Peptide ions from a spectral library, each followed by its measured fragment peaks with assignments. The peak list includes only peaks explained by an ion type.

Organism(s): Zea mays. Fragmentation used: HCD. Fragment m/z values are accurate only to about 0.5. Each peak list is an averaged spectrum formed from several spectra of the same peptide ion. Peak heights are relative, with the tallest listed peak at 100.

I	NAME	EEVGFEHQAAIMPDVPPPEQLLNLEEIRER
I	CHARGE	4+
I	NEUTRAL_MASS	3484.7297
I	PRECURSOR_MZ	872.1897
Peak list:
mz 175.11 intens 6 (y1); mz 415.33 intens 3 (b4); mz 611.83 intens 30 (y15+++); mz 691.44 intens 3 (b6); mz 820.18 intens 17 (y13++); mz 831.52 intens 3 (y6); mz 868.75 intens 30 (y14++); mz 917.25 intens 100 (y15++); mz 956.46 intens 5 (b8); mz 966.83 intens 30 (y16++)
mz 1009.49 intens 4 (b9-H2O); mz 1027.54 intens 5 (b9); mz 1072.82 intens 80 (y18++); mz 1080.52 intens 6 (b10-H2O); mz 1098.54 intens 16 (b10); mz 1099.53 intens 8 (b10 isotope); mz 1211.61 intens 20 (b11); mz 1212.68 intens 10 (b11 isotope); mz 1342.68 intens 11 (b12); mz 1343.74 intens 5 (b12 isotope)
END
Conf.: 99%

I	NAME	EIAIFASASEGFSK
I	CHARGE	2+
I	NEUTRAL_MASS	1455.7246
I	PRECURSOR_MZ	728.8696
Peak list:
mz 130.12 intens 16 (y1-NH3); mz 147.15 intens 28 (y1); mz 215.19 intens 99 (a2); mz 225.13 intens 23 (b2-H2O); mz 234.22 intens 24 (y2); mz 243.15 intens 59 (b2); mz 296.17 intens 34 (b3-H2O); mz 314.21 intens 73 (b3); mz 381.30 intens 28 (y3); mz 399.26 intens 13 (a4)
mz 409.24 intens 15 (b4-H2O); mz 427.25 intens 13 (b4); mz 438.33 intens 45 (y4); mz 439.30 intens 13 (y4 isotope); mz 567.36 intens 36 (y5); mz 568.41 intens 15 (y5 isotope); mz 664.42 intens 15 (y13++); mz 725.41 intens 24 (y7); mz 726.42 intens 15 (y7 isotope); mz 812.48 intens 68 (y8)
mz 813.51 intens 36 (y8 isotope); mz 883.54 intens 74 (y9); mz 884.56 intens 45 (y9 isotope); mz 1030.58 intens 100 (y10); mz 1031.57 intens 66 (y10 isotope); mz 1143.64 intens 25 (y11); mz 1144.68 intens 20 (y11 isotope); mz 1214.61 intens 25 (y12); mz 1215.66 intens 19 (y12 isotope)
END
Conf.: 99%

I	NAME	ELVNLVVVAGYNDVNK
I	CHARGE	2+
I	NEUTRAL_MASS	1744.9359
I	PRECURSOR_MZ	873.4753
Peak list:
mz 147.16 intens 12 (y1); mz 215.18 intens 38 (a2); mz 225.26 intens 9 (b2-H2O); mz 243.18 intens 36 (b2); mz 261.21 intens 24 (y2); mz 324.23 intens 15 (b3-H2O); mz 342.26 intens 17 (b3); mz 360.28 intens 11 (y3); mz 438.32 intens 18 (b4-H2O); mz 439.30 intens 21 (b4-NH3)
mz 456.34 intens 28 (b4); mz 475.32 intens 18 (y4); mz 490.37 intens 8 (y9++); mz 541.44 intens 15 (a5); mz 551.44 intens 36 (b5-H2O); mz 569.45 intens 34 (b5); mz 570.37 intens 8 (b5 isotope); mz 589.40 intens 22 (y5); mz 640.52 intens 9 (a6); mz 650.45 intens 11 (b6-H2O)
mz 651.41 intens 12 (b6-NH3); mz 668.48 intens 20 (b6); mz 752.43 intens 16 (y6); mz 767.61 intens 9 (b7); mz 809.49 intens 62 (y7); mz 810.50 intens 15 (y7 isotope); mz 880.52 intens 67 (y8); mz 881.52 intens 21 (y8 isotope); mz 979.57 intens 60 (y9); mz 980.63 intens 23 (y9 isotope)
mz 1078.59 intens 100 (y10); mz 1079.58 intens 41 (y10 isotope); mz 1177.70 intens 51 (y11); mz 1178.67 intens 28 (y11 isotope); mz 1290.76 intens 12 (y12); mz 1404.91 intens 15 (y13); mz 1405.83 intens 9 (y13 isotope)
END
Conf.: 99%